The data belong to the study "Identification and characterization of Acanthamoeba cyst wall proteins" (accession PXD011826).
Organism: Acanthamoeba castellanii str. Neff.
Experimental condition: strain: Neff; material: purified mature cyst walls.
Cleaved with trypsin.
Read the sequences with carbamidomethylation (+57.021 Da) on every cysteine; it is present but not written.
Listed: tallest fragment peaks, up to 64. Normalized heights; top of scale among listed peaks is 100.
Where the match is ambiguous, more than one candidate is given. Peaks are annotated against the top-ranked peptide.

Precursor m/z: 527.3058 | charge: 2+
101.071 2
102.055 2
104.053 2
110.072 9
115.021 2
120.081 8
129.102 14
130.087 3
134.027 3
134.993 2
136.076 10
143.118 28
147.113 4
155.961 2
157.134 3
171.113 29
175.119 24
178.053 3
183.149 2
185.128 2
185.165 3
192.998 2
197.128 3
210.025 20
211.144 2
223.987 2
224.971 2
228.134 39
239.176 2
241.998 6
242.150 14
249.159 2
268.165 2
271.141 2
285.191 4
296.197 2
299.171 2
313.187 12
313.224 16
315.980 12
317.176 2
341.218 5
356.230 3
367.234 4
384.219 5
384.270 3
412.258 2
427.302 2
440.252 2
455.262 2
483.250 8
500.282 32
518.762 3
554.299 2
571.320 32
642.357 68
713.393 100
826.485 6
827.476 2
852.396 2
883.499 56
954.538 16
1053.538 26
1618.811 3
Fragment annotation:
y1 +R: 175.119
y4 +PLD: 500.282
y5 +A: 571.320
y6 +A: 642.357
y7 +A: 713.393
y8 +L: 826.485
y9 +G: 883.499
y10 +A: 954.538
b2 +VA: 171.113
b3 +G: 228.134
b4 +L: 341.218
b5 +A: 412.258
a2: 143.118
a4: 313.224
internal LA-28: 157.134
internal PL-28: 183.149
internal LA: 185.128
internal PL: 211.144
internal AGL: 242.150
internal AGLA: 313.187
Ranking:
1. VAGLAAAPLDR, very high, 99%
Molecular formula: C46H80N14O14
Monoisotopic mass: 1052.5978 Da
Precursor mass error: -0.8 ppm
Bond coverage: 8 of 10
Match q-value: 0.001
Protein: Hemerythrin hhe cation binding subfamily protein (ACA1_272250, L8HFD2)
Location: 165-175
Organism: Acanthamoeba castellanii
Precursor neutral mass: 1052.597 Da
Cleavage: one end was not made by the enzyme